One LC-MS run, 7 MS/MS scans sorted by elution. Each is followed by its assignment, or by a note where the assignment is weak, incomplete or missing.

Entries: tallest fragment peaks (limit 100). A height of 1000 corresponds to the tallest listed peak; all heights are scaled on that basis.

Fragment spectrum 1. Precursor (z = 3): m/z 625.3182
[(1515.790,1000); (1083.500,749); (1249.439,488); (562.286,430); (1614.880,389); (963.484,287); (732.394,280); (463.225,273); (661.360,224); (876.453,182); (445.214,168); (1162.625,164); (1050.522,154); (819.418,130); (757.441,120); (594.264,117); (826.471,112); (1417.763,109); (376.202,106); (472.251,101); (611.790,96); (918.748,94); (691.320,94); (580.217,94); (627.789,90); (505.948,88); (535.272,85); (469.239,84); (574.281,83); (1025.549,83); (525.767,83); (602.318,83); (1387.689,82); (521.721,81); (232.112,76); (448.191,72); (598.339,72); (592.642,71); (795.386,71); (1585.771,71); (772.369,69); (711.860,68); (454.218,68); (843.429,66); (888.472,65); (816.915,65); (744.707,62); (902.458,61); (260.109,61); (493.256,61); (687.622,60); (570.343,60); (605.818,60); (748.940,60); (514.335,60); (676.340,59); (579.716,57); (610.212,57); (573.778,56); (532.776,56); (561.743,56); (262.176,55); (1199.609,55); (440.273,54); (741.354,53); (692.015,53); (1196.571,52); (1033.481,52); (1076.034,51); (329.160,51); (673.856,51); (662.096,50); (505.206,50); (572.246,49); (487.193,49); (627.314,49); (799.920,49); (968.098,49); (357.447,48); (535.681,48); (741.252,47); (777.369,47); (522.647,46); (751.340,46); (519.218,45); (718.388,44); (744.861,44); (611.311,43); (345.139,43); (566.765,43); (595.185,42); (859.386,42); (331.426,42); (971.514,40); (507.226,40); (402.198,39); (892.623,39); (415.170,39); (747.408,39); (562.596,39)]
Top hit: not identified
Observed mass: 1872.933 Da

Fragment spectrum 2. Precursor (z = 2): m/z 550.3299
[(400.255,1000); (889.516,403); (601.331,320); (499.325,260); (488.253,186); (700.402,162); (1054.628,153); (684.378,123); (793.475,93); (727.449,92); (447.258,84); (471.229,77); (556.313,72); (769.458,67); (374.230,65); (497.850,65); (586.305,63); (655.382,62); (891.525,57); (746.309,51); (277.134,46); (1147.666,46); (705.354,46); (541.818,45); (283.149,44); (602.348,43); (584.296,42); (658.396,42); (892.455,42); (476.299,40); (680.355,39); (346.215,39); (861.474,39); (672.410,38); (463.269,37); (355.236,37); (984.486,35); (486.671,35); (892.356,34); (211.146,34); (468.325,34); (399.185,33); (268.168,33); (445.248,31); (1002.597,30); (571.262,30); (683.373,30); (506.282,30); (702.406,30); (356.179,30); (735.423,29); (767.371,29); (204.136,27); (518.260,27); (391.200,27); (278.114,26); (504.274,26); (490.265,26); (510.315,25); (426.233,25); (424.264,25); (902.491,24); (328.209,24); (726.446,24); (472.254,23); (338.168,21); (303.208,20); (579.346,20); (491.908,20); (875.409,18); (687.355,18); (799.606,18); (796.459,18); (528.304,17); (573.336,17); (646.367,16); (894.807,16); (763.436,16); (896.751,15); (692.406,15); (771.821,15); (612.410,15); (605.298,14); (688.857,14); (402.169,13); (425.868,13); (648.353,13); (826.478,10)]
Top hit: no peptide assigned
Observed mass: 1098.645 Da

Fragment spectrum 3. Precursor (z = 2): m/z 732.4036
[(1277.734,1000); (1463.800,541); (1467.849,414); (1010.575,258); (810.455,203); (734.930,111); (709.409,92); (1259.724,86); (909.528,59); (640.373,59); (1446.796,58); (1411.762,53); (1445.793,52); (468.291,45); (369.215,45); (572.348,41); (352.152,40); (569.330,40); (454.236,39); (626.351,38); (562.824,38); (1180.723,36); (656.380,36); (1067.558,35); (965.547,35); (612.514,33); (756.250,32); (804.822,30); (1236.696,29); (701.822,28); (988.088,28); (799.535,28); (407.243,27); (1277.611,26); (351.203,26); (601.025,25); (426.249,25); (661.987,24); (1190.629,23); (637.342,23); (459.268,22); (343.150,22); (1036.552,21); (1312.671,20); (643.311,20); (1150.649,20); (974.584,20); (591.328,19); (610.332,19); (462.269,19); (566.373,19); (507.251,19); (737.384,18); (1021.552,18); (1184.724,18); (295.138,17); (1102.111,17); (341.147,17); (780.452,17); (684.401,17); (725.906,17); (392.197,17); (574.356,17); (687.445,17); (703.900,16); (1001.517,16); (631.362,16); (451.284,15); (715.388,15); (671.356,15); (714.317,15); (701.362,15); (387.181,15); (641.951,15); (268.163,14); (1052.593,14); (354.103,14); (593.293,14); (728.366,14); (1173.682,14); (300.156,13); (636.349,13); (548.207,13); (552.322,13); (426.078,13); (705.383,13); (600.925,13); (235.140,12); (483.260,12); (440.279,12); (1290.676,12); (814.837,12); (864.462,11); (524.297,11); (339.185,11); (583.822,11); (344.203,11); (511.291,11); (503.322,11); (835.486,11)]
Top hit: GEPGITVTHLAVNR (confidence 99%)
PTMs: none
Organism: Homo sapiens
Observed mass: 1462.793 Da
Peptide ends: one end was not made by the enzyme
Assigned peaks:
m/z 459.268: y4
m/z 572.348: y5
m/z 709.409: y6
m/z 810.455: y7
m/z 909.528: y8
m/z 1010.575: y9
m/z 1277.734: y12
m/z 703.900: y13(2+)
m/z 341.147: b4
m/z 454.236: b5
m/z 1259.724: y12-H2O
m/z 737.384: b8-H2O
m/z 636.349: b13-H2O(2+)
m/z 1463.800: precursor
m/z 369.215: PGIT internal
m/z 569.330: PGITVT internal

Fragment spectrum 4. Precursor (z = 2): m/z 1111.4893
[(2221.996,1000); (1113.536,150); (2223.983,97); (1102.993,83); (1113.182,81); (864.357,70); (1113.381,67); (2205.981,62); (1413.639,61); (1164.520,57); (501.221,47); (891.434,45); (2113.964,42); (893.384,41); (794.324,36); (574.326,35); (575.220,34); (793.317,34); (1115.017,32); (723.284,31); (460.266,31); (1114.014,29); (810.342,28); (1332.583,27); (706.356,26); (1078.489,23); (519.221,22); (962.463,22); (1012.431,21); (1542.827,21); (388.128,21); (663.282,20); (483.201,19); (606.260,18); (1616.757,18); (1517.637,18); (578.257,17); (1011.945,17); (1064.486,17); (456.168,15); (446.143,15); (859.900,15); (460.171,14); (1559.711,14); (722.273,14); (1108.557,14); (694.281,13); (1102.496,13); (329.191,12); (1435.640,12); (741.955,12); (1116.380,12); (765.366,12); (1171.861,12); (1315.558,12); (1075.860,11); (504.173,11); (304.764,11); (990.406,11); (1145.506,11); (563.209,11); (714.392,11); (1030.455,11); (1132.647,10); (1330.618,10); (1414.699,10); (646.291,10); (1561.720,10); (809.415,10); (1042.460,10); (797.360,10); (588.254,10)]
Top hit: LSC(cam)SASGFTFSS(fo)YAMHWVR (confidence 30%) or LSC(cam)SASGFTFS(fo)SYAMHWVR (confidence 10%)
The doubt is over which residue is modified.
Observed mass: 2220.964 Da
Assigned peaks (first sequence):
m/z 460.266: y3
m/z 962.463: y7
m/z 1164.520: y9
m/z 1559.711: y12
m/z 1616.757: y13
m/z 519.221: b5
m/z 606.260: b6
m/z 663.282: b7
m/z 810.342: b8
m/z 1145.506: b11
m/z 501.221: b5-H2O
m/z 588.254: b6-H2O
m/z 893.384: b9-H2O
m/z 578.257: a6
m/z 1102.496: precursor-H2O(2+)
m/z 1102.993: precursor-NH3(2+)

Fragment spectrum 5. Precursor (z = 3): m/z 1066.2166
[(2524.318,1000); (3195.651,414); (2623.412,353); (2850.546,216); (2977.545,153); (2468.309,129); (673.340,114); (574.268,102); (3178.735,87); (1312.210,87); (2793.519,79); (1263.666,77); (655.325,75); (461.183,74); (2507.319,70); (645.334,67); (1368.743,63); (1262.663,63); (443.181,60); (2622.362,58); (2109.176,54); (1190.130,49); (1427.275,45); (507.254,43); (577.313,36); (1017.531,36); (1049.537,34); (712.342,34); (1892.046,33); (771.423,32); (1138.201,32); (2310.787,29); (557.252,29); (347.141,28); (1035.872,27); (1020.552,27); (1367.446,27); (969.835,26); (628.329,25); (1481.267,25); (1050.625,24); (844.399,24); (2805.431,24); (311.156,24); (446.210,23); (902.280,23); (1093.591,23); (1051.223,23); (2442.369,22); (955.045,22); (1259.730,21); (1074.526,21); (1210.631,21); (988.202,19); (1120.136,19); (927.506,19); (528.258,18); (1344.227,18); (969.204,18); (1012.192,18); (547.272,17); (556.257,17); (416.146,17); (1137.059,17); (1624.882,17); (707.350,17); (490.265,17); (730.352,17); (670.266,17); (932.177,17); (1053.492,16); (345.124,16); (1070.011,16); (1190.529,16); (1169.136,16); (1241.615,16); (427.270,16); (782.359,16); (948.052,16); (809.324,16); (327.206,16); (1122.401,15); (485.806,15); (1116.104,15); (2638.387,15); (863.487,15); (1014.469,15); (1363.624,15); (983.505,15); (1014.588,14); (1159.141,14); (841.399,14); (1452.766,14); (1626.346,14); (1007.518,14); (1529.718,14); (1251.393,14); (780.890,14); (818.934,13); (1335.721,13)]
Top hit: SMQGGLVGNDETVALTAFVTIALHHGLAVFQ (confidence 90%)
PTMs: none
Observed mass: 3195.628 Da
Peptide ends: one end was not made by the enzyme
Assigned peaks:
m/z 771.423: y7
m/z 955.045: y18(2+)
m/z 2109.176: y20
m/z 2524.318: y24
m/z 1262.663: y24(2+)
m/z 2623.412: y25
m/z 1312.210: y25(2+)
m/z 1368.743: y26(2+)
m/z 2793.519: y27
m/z 2850.546: y28
m/z 347.141: b3
m/z 461.183: b5
m/z 574.268: b6
m/z 673.340: b7
m/z 730.352: b8
m/z 844.399: b9
m/z 1892.046: y18-NH3
m/z 2507.319: y24-NH3
m/z 1481.267: y29-NH3(2+)
m/z 443.181: b5-H2O
m/z 556.257: b6-H2O
m/z 557.252: b6-NH3
m/z 655.325: b7-H2O
m/z 712.342: b8-H2O
m/z 327.206: GGLV internal
m/z 416.146: GNDE internal

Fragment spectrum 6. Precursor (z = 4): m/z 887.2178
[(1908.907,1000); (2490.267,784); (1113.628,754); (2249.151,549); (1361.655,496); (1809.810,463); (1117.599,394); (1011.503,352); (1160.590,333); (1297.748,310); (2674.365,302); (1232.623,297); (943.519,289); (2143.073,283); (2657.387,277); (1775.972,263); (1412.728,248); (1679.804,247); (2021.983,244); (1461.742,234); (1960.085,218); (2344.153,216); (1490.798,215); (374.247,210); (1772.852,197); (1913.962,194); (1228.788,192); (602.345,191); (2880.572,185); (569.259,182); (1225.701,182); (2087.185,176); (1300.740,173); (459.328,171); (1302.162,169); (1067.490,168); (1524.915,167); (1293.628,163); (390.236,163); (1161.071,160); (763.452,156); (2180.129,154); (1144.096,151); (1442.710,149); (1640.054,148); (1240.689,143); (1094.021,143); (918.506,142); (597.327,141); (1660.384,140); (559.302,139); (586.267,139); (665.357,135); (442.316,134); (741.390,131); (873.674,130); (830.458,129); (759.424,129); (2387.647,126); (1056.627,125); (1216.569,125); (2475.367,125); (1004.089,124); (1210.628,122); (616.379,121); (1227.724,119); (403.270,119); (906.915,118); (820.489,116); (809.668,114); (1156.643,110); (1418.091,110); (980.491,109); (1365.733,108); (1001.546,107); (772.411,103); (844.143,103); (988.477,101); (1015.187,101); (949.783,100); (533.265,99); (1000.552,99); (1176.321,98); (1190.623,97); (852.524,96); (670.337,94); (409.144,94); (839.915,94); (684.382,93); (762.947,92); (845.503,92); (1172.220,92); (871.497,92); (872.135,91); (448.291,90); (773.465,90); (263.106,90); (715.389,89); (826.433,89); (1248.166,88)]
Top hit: ILFLGAGEAALGIANLIVMSMVEN(deam)GLSEQEAQKK (confidence 90%)
PTMs: deamidation on N24
Organism: Homo sapiens
Observed mass: 3544.842 Da
Assigned peaks:
m/z 403.270: y3
m/z 1117.599: y10
m/z 559.302: y10(2+)
m/z 1232.623: y11
m/z 1361.655: y12
m/z 839.915: y15(2+)
m/z 1809.810: y16
m/z 1908.907: y17
m/z 2021.983: y18
m/z 1011.503: y18(2+)
m/z 2249.151: y20
m/z 1160.590: y21(2+)
m/z 2490.267: y23
m/z 1302.162: y24(2+)
m/z 2674.365: y25
m/z 374.247: b3
m/z 943.519: b10
m/z 1056.627: b11
m/z 1113.628: b12
m/z 1297.748: b14
m/z 1442.710: y13-H2O
m/z 2657.387: y25-NH3

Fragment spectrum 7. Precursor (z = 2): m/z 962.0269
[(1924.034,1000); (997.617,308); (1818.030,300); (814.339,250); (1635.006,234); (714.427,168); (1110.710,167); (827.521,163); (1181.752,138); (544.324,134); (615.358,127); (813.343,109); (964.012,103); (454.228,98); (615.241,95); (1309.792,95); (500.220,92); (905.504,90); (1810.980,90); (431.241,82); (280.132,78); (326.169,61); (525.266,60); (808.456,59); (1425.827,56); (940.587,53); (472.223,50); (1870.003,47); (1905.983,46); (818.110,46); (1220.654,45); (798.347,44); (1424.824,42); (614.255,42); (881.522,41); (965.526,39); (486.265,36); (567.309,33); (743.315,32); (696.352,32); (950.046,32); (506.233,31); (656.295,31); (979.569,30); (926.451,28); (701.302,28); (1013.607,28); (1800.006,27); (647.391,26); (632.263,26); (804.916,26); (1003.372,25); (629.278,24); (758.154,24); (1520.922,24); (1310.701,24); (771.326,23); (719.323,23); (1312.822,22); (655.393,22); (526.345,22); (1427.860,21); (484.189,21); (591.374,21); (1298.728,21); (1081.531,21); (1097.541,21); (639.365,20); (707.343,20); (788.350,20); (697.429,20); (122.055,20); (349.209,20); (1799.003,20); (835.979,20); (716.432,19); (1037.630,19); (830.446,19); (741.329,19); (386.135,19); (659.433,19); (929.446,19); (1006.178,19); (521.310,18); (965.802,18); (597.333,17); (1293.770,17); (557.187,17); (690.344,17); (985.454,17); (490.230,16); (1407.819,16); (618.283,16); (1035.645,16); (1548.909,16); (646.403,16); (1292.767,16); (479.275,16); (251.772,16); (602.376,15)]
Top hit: (cam)-AC(cam)PLDQAIGLLVAIFHK (confidence 75%)
Observed mass: 1922.039 Da
Assigned peaks:
m/z 431.241: y3
m/z 544.324: y4
m/z 615.358: y5
m/z 714.427: y6
m/z 827.521: y7
m/z 940.587: y8
m/z 997.617: y9
m/z 1110.710: y10
m/z 1181.752: y11
m/z 591.374: y11(2+)
m/z 1309.792: y12
m/z 655.393: y12(2+)
m/z 1424.824: y13
m/z 614.255: b5
m/z 813.343: b7
m/z 926.451: b8
m/z 1292.767: y12-NH3
m/z 1407.819: y13-NH3
m/z 326.169: PLD internal
m/z 454.228: PLDQ internal
m/z 525.266: PLDQA internal
m/z 1293.770: y12-NH3 13C
m/z 1425.827: y13 13C

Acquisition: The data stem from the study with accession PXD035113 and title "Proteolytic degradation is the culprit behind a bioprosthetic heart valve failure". Species: Homo sapiens. The digestion used trypsin. Spectra from maXis.